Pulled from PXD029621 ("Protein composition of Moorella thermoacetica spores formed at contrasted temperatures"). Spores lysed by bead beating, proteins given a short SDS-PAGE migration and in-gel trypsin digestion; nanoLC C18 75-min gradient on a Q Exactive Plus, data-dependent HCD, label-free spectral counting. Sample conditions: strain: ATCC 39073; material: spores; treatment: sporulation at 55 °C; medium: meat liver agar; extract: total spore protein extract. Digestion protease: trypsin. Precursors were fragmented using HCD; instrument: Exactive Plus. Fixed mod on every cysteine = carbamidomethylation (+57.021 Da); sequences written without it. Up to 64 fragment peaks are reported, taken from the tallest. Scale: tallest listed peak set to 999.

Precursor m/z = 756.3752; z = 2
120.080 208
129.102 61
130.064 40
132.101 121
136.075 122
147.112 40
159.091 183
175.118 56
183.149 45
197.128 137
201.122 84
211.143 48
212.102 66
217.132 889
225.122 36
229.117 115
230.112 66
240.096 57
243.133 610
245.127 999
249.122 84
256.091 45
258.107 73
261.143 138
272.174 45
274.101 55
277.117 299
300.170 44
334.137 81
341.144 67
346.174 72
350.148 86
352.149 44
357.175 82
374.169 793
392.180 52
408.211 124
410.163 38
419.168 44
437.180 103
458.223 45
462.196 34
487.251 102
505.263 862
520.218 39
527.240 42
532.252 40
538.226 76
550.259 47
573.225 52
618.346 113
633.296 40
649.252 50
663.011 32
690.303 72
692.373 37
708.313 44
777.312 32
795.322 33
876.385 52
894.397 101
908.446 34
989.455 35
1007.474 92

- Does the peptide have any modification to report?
  None.

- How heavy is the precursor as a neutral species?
  The calculation (m/z − 1.00728) × 2 returns 1510.736 Da.

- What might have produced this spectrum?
  VEQTSYWIPFEL (confidence 99%)

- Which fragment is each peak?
  132.10 is y1, 261.14 is y2, 408.21 is y3, 505.26 is y4, 618.35 is y5, 229.12 is b2, 357.18 is b3, 458.22 is b4, 708.31 is b6, 894.40 is b7, 1007.47 is b8, 243.13 is y2-H2O, 487.25 is y4-H2O, 527.24 is b5-H2O, 690.30 is b6-H2O, 876.39 is b7-H2O, 201.12 is a2, 334.14 is int TSY-H2O, 352.15 is int TSY, 374.17 is int PFE, 419.17 is int SYW-H2O, 437.18 is int SYW, 538.23 is int TSYW, 550.26 is int SYWI, 120.08 is immonium F, 136.08 is immonium Y, 159.09 is immonium W

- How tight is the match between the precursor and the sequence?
  We calculate m/z 756.3745, so the error is +1.0 ppm.

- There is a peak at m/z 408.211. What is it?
  At m/z 408.211 the ion is y3, which denotes the last 3 residues (FEL), charge 1+.

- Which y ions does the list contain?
  y1, y2, y3, y4 and y5.

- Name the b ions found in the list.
  b2, b3, b4, b6, b7 and b8.